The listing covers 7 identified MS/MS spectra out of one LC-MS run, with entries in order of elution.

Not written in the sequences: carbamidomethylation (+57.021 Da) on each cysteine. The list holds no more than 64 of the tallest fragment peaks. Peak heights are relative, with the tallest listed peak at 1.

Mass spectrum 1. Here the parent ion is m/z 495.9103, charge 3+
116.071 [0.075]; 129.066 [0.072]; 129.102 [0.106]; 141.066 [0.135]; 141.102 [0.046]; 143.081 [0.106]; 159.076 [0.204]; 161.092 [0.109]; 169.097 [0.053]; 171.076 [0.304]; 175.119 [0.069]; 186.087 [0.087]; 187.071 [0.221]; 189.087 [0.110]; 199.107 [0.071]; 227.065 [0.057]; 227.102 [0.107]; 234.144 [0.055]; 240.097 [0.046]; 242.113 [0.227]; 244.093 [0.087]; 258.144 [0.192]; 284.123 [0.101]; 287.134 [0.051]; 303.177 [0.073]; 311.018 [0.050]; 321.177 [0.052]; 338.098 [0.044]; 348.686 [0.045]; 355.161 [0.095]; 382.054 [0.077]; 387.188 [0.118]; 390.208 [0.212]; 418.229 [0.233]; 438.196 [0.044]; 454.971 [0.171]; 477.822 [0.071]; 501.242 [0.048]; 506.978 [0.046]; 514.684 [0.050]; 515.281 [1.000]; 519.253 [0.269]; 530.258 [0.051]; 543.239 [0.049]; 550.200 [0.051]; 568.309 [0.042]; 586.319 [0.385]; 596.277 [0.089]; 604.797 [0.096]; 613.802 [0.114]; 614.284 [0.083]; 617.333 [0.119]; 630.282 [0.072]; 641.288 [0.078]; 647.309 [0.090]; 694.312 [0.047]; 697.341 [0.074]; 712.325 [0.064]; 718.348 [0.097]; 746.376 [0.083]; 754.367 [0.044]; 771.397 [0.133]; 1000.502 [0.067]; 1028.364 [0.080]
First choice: STAPEGATGQAPPSSK
Confidence in the match: secure, 99%
Modified residues: none
Bonds covered: 10 of 15
Protein's organism: Homo sapiens
Interpreted peaks: int(GA) (129.066), y1-H2O (129.102), int(TG-H2O) (141.066), int(AP-CO) (141.102), int(TG) (159.076), y3++ (161.092), int(AP) (169.097), b2-H2O (171.076), int(GQ) (186.087), int(EG) (187.071), b2 (189.087), int(PE-CO) (199.107), int(PE) (227.102), y2 (234.144), b3-H2O (242.113), y5++ (258.144), int(PEG) (284.123), int(TGQ) (287.134), y3 (321.177), y7-H2O++ (348.686), int(APEG) (355.161), y4 (418.229), y5 (515.281), b6 (543.239), y6-H2O (568.309), y6 (586.319), y13-H2O++ (604.797), y13++ (613.802), y8-NH3 (754.367), y8 (771.397), y11 (1000.502)

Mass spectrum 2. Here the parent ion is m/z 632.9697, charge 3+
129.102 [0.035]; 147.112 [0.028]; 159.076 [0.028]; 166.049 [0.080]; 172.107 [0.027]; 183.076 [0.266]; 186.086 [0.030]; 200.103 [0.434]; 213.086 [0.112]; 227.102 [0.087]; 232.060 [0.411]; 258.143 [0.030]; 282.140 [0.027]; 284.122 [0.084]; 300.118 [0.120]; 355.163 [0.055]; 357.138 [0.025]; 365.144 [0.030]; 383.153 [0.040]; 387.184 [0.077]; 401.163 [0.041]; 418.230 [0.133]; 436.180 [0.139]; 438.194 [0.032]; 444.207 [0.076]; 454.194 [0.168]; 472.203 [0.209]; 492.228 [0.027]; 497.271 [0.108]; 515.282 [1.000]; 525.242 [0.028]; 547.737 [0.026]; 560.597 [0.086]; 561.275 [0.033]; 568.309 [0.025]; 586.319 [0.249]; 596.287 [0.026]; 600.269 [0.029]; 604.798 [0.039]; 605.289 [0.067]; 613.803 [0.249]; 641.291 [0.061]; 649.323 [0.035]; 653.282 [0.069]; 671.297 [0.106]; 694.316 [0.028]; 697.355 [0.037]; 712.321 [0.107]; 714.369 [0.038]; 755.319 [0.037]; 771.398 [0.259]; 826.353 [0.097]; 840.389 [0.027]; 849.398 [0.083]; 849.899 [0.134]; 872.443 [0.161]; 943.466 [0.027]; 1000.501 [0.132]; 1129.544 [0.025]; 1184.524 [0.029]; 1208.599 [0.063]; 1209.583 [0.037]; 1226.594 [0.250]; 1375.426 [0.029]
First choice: AQPDSTAPEGATGQAPPSSK
Confidence in the match: secure, 99%
Modified residues: none
Bonds covered: 12 of 19
Protein's organism: Homo sapiens
Interpreted peaks: y1-H2O (129.102), y1 (147.112), int(TG) (159.076), a2 (172.107), b2-NH3 (183.076), int(GQ) (186.086), b2 (200.103), int(PD) (213.086), int(PE) (227.102), y5++ (258.143), int(PEG) (284.122), int(PDS) (300.118), int(PDST) (401.163), y4 (418.230), int(PDSTA) (472.203), y5-H2O (497.271), y5 (515.282), y6-H2O (568.309), y6 (586.319), b6 (600.269), y13-H2O++ (604.798), y13-NH3++ (605.289), y13++ (613.803), y14++ (649.323), b7-H2O (653.282), b7 (671.297), y7-NH3 (697.355), y7 (714.369), y8 (771.398), y18-H2O++ (840.389), y18++ (849.398), y18++ 13C (849.899), y9 (872.443), y11 (1000.501), y12 (1129.544), y13-H2O (1208.599), y13-NH3 (1209.583), y13 (1226.594)

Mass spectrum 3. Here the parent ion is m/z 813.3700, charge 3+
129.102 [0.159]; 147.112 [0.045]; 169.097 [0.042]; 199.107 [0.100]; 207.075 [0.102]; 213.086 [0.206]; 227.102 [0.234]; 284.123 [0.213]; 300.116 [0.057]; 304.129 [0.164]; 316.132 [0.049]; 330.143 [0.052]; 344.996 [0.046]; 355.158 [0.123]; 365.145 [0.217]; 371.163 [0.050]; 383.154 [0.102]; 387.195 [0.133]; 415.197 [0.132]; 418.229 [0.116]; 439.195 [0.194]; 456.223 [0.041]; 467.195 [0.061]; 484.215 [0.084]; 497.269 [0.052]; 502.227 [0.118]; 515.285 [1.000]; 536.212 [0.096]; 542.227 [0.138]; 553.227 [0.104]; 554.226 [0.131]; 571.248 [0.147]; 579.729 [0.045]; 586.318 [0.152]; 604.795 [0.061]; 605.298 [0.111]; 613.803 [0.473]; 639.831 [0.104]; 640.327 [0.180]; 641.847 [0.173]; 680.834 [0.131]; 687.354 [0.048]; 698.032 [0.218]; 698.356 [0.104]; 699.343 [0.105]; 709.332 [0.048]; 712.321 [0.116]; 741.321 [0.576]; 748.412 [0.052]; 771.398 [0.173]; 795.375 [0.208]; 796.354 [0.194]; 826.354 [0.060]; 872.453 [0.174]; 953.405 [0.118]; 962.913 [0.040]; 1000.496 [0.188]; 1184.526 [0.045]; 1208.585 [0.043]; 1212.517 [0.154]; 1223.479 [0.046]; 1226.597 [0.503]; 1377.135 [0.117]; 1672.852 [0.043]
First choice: PEPAM(+15.99)AQPDSTAPEGATGQAPPSSK
Confidence in the match: probable, 90%
Modified residues: oxidation on M5
Bonds covered: 12 of 24
Protein's organism: Homo sapiens
Interpreted peaks: y1-H2O (129.102), y1 (147.112), int(PA) (169.097), a2 (199.107), int(PD) (213.086), b2 (227.102), int(PEG) (284.123), int(PDS) (300.116), int(PAM(+15.99)) (316.132), int(APEG) (355.158), y4 (418.229), y5-H2O (497.269), y5 (515.285), b5 (542.227), y6 (586.318), y13-H2O++ (604.795), y13++ (613.803), b7 (741.321), y8 (771.398), y9 (872.453), b9 (953.405), y11 (1000.496), a12 (1184.526), y13-H2O (1208.585), b12 (1212.517), y13 (1226.597)

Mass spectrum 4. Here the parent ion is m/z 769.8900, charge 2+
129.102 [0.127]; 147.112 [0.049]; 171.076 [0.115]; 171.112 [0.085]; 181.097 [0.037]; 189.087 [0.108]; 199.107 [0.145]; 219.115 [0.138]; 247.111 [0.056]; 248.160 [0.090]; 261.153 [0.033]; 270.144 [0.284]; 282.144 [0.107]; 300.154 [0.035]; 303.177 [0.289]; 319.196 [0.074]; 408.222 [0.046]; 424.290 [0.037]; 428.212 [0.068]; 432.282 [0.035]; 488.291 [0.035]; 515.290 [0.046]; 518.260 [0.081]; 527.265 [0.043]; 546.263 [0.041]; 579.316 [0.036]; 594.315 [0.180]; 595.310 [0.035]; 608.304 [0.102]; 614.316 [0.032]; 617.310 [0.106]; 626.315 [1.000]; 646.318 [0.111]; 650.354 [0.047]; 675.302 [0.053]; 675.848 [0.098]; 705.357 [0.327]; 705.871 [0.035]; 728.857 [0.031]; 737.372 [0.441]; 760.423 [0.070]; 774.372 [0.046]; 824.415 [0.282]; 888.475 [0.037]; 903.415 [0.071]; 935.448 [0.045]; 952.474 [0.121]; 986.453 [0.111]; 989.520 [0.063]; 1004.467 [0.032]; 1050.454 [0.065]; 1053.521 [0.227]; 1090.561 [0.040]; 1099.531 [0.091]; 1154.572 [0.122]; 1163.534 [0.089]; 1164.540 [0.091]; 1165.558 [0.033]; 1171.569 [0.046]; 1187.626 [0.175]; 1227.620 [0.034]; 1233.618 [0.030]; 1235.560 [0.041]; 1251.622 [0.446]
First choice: STVPTTQSSAM(+15.99)LATK
Confidence in the match: secure, 99%
Modified residues: oxidation on M11
Bonds covered: 12 of 14
Protein's organism: Homo sapiens
Interpreted peaks: y1-H2O (129.102), y1 (147.112), b2-H2O (171.076), int(PT-CO) (171.112), int(PT-H2O) (181.097), b2 (189.087), int(PT) (199.107), y2 (248.160), b3-H2O (270.144), int(PTT-H2O) (282.144), int(PTT) (300.154), y3 (319.196), int(PTTQ) (428.212), y4 (432.282), y10-H2O++ (518.260), y10++ (527.265), y5 (579.316), y12-CH4SO++ (594.315), y12-H2O++ (617.310), y12++ (626.315), y6 (650.354), y13++ (675.848), y8-CH4SO (760.423), y8 (824.415), y9-CH4SO (888.475), y9-NH3 (935.448), y9 (952.474), y10-CH4SO (989.520), y10 (1053.521), y11 (1154.572), y12-CH4SO (1187.626), b13-CH4SO (1227.620), y12-H2O (1233.618), y12 (1251.622)

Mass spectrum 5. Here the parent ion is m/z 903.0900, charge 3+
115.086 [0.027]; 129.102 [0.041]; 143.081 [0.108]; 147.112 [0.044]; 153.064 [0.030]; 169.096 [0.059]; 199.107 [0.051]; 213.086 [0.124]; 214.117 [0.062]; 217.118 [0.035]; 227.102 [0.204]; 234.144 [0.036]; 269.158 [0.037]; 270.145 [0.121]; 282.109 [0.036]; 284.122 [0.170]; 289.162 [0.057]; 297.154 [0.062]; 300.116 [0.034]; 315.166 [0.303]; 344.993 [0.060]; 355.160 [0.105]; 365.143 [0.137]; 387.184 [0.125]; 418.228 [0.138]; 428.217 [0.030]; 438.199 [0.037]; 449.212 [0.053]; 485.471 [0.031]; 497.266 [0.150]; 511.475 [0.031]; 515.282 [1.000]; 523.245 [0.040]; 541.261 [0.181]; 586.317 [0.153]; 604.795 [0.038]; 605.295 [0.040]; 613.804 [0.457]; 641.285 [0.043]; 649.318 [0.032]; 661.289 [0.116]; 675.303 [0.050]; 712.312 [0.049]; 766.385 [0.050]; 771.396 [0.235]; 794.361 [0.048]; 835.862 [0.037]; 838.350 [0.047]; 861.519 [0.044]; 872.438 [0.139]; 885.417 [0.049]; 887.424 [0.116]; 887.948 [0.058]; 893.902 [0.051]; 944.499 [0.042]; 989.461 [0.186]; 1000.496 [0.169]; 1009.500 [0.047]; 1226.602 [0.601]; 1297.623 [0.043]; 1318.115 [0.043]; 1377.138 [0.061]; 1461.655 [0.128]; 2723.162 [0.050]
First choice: (+42.01)-AATPEPAMAQPDSTAPEGATGQAPPSSK
Confidence in the match: probable, 90%
Modified residues: acetylation on the N-terminus
Bonds covered: 10 of 27
Protein's organism: Homo sapiens
Interpreted peaks: y1-H2O (129.102), y1 (147.112), int(PA) (169.096), int(TP) (199.107), int(PD) (213.086), y2-NH3 (217.118), int(PE) (227.102), y2 (234.144), int(ATP) (270.145), int(PDS-H2O) (282.109), int(PEG) (284.122), int(AQP) (297.154), int(PDS) (300.116), int(APEG) (355.160), y4 (418.228), y9-NH3++ (428.217), y5-H2O (497.266), y5 (515.282), y6 (586.317), y13-H2O++ (604.795), y13-NH3++ (605.295), y13++ (613.804), y14++ (649.318), y8 (771.396), y9 (872.438), y11 (1000.496), y13 (1226.602), y14 (1297.623)

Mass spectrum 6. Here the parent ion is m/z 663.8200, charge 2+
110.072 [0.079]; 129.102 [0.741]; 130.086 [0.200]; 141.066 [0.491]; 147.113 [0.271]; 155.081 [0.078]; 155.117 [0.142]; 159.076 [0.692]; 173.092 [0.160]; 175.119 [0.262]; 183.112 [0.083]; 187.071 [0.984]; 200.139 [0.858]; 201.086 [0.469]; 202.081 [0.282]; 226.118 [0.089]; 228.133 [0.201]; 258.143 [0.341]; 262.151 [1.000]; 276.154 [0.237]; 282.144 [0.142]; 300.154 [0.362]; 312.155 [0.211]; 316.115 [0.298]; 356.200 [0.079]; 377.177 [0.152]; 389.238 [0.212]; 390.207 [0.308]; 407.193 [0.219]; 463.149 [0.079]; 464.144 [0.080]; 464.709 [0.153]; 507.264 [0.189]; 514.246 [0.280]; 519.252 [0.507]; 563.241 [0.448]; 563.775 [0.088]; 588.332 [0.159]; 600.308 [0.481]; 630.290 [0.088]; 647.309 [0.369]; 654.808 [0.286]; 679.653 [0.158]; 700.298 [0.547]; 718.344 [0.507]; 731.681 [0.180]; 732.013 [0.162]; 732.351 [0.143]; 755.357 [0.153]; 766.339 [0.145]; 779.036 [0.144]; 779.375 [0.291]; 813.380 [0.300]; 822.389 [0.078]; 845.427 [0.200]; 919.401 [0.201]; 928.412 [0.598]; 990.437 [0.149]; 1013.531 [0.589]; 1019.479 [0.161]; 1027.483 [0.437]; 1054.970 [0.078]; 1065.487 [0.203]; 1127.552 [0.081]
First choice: EAVVDLHADDSR
Confidence in the match: secure, 99%
Modified residues: none
Bonds covered: 9 of 11
Protein's organism: Homo sapiens
Interpreted peaks: imm H (110.072), a2 (173.092), y1 (175.119), b2 (201.086), y2 (262.151), b3-H2O (282.144), b3 (300.154), y3 (377.177), y7++ (407.193), y8++ (464.709), b5 (514.246), y5 (563.241), y10++ (563.775), precursor-H2O++ (654.808), y6 (700.298), y7 (813.380), y8 (928.412), y9 (1027.483), b10 (1065.487)

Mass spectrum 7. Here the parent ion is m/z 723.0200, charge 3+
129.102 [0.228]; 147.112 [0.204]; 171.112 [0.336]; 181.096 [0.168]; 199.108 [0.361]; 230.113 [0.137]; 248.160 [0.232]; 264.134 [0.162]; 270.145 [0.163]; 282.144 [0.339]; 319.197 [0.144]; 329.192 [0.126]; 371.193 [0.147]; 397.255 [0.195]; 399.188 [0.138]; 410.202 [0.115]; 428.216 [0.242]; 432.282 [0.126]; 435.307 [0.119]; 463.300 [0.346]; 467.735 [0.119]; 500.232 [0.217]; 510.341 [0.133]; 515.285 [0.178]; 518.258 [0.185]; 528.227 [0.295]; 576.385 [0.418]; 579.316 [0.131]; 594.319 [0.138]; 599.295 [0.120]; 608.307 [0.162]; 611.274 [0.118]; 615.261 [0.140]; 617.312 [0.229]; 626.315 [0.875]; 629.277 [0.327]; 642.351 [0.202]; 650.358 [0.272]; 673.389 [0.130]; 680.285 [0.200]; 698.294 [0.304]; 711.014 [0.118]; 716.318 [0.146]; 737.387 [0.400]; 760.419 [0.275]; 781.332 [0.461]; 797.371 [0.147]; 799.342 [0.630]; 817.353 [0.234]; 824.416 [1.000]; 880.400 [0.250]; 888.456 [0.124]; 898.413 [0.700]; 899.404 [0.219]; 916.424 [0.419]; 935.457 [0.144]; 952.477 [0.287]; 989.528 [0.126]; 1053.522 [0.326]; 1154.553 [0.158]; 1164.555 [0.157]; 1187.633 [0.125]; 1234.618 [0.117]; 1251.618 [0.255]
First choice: TPATEESTVPTTQSSAM(+15.99)LATK
Confidence in the match: secure, 99%
Modified residues: oxidation on M17
Bonds covered: 17 of 20
Protein's organism: Homo sapiens
Interpreted peaks: y1-H2O (129.102), y1 (147.112), a2 (171.112), b2-H2O (181.096), b2 (199.108), int(TQ) (230.113), y2 (248.160), b3 (270.145), y3 (319.197), b4 (371.193), int(PATE) (399.188), int(PTTQ) (428.216), y4 (432.282), y9-H2O++ (467.735), b5 (500.232), y10-H2O++ (518.258), int(PATEE) (528.227), y5 (579.316), y12-CH4SO++ (594.319), int(PATEES) (615.261), y12-H2O++ (617.312), y12++ (626.315), b6 (629.277), y6 (650.358), y7-CH4SO (673.389), b7-H2O (698.294), y7 (737.387), y8-CH4SO (760.419), b8-H2O (799.342), b8 (817.353), y8 (824.416), b9-H2O (898.413), b9 (916.424), y9-NH3 (935.457), y9 (952.477), y10-CH4SO (989.528), y10 (1053.522), y12-CH4SO (1187.633), y12 (1251.618)

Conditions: The origin of the sample is Homo sapiens. Fragmentation by HCD.